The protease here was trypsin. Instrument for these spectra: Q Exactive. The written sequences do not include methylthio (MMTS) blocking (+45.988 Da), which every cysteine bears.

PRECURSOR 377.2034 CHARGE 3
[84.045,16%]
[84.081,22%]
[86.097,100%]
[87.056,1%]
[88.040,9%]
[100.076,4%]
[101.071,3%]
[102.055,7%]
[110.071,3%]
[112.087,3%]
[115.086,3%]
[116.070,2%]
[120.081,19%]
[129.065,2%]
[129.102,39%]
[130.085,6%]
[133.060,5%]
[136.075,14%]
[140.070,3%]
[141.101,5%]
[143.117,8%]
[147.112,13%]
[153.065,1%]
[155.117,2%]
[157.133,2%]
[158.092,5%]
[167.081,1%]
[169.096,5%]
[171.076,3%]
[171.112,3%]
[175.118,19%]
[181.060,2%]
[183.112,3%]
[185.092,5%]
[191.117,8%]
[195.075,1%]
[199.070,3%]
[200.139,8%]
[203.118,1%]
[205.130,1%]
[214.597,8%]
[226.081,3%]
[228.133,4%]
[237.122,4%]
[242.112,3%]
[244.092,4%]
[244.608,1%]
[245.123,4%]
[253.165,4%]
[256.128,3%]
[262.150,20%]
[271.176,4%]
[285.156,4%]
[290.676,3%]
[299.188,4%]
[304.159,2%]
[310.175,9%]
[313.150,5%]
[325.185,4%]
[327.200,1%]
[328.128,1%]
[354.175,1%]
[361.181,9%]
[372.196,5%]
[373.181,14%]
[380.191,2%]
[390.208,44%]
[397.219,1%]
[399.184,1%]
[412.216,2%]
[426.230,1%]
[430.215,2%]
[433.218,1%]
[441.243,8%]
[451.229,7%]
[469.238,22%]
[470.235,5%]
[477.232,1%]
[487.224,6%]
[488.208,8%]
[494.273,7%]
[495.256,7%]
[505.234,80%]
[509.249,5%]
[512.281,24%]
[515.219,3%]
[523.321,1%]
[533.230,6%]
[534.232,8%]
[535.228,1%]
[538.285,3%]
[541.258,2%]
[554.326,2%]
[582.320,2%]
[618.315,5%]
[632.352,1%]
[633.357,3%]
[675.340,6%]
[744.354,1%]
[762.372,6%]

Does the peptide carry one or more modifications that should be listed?
Nope.

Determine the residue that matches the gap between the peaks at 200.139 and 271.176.
Gap of 71.037 observed, consistent with residue mass 71.037 for alanine (A).

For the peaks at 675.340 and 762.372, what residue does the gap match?
The observed gap, 87.032, agrees with the residue mass of serine (S), 87.032.

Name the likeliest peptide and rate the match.
AKAPSGLDQSR 98%

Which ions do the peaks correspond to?
175.12 = y(1) | 262.15 = y(2) | 390.21 = y(3) | 505.23 = y(4) | 618.32 = y(5) | 675.34 = y(6) | 762.37 = y(7) | 430.22 = y(8)(2+) | 200.14 = b(2) | 271.18 = b(3) | 228.13 = b(5)(2+) | 512.28 = b(6) | 158.09 = y(1)-NH3 | 245.12 = y(2)-NH3 | 372.20 = y(3)-H2O | 373.18 = y(3)-NH3 | 487.22 = y(4)-H2O | 488.21 = y(4)-NH3 | 244.61 = y(4)-NH3(2+) | 744.35 = y(7)-H2O | 183.11 = b(2)-NH3 | 253.17 = b(3)-H2O | 494.27 = b(6)-H2O | 495.26 = b(6)-NH3 | 469.24 = b(10)-H2O(2+) | 141.10 = internal AP-CO | 143.12 = internal GL-CO | 167.08 = internal PS-H2O | 169.10 = internal AP | 171.11 = internal GL | 185.09 = internal PS | 242.11 = internal PSG | 244.09 = internal DQ | 256.13 = internal APS | 313.15 = internal APSG | 84.05 = immonium Q-NH3 | 84.08 = immonium K-NH3 | 86.10 = immonium L/I | 88.04 = immonium D | 101.07 = immonium Q | 112.09 = immonium R-NH3

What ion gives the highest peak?
The signal at m/z 86.097 is annotated immonium L/I: the immonium ion of leucine or isoleucine.

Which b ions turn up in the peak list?
b2, b3, b5 and b6.